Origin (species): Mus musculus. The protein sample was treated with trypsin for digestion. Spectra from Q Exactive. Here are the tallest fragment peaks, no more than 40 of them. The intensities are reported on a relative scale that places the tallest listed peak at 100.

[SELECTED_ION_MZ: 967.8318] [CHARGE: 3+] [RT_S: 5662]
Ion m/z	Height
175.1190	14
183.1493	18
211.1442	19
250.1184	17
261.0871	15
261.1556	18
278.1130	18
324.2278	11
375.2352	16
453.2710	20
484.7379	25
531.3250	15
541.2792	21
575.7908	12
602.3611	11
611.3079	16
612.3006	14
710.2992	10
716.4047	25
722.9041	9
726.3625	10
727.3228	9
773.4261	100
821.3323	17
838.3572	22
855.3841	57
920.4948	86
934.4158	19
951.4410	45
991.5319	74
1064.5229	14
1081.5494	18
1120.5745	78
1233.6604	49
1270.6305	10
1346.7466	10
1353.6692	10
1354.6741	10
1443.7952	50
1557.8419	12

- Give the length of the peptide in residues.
  The peptide is 26 residues long.

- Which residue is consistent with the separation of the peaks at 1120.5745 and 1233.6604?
  The spacing comes out at 113.0859. That corresponds to leucine or isoleucine (L/I), residue mass 113.0841.

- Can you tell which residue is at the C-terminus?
  That is arginine (R).

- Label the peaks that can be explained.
  175.1190 y1 +R, 375.2352 y3 +TV, 531.3250 y4 +K[Formyl], 602.3611 y5 +A, 716.4047 y6 +N, 773.4261 y7 +G, 920.4948 y8 +F, 991.5319 y9 +A, 1120.5745 y10 +E, 1233.6604 y11 +L, 1346.7466 y12 +L, 1443.7952 y13 +P, 1557.8419 y14 +N, 612.3006 b6-CH4SO, 727.3228 b7-CH4SO, 855.3841 b8-CH4SO, 1081.5494 b10-CH4SO, 183.1493 int PL-CO, 211.1442 int PL, 324.2278 int PLL, 453.2710 int PLLE

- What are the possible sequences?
  1. M[Oxidation]QGTLEDQIIQANPLLEAFGNAK[Formyl]TVR	0.90

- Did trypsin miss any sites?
  Missed cleavages: none.

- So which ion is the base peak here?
  Identity of m/z 773.4261: y7 - the last 7 residues (GNAKTVR), charge 1+.

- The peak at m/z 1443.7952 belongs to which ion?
  Ion y13 is the peak at m/z 1443.7952: the last 13 residues (PLLEAFGNAKTVR), charge 1+.

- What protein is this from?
  Myosin, heavy polypeptide 13, skeletal muscle (Myh13, B1AR69), residues 214 to 239.